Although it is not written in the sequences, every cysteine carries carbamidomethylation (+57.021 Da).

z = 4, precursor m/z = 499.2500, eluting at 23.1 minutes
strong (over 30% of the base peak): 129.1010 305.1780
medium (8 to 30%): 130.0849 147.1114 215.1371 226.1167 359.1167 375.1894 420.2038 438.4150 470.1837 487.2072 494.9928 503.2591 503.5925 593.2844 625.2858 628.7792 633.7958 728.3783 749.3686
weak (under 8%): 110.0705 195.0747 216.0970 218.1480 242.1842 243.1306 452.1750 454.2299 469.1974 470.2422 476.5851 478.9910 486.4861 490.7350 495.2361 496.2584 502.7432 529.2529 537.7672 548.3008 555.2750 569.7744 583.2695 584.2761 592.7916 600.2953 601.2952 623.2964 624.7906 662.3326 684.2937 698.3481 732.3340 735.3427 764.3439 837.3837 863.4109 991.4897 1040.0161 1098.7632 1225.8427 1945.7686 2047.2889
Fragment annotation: 129.1010 = y1-H2O, 130.0849 = y1-NH3, 147.1114 = y1, 215.1371 = internal LE-CO, 218.1480 = y2, 226.1167 = b2-NH3, 242.1842 = internal LK, 243.1306 = internal LE, 305.1780 = y3, 359.1167 = internal NED, 375.1894 = y7++, 420.2038 = y4, 469.1974 = b4-H2O, 470.1837 = b4-NH3, 487.2072 = b4, 494.9928 = precursor-NH3++++, 496.2584 = y9++, 503.2591 = y13+++, 503.5925 = y13+++ iso1, 537.7672 = y10-CH4SO++, 548.3008 = y5, 569.7744 = y10++, 583.2695 = b5-NH3, 600.2953 = b5, 623.2964 = b10++, 624.7906 = y11-H2O++, 625.2858 = y11-NH3++, 633.7958 = y11++, 662.3326 = y6, 728.3783 = b6, 732.3340 = y7-NH3, 749.3686 = y7, 991.4897 = y9
Putative peptide: KNEDLKQM[Oxidation]LESNKDSAK, 99%
Calculated monoisotopic mass: 1992.9786 Da
Precursor mass error: -3.9 ppm
Share of listed intensity explained: 77%
Bond coverage: 12 of 16
Species: Homo sapiens
Neutral mass: 1992.971 Da
Order not shown by the fragments: K1-D4, L9-E10

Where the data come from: The material is from Homo sapiens. Protein digestion was performed with trypsin. MS2 fragmentation method: HCD.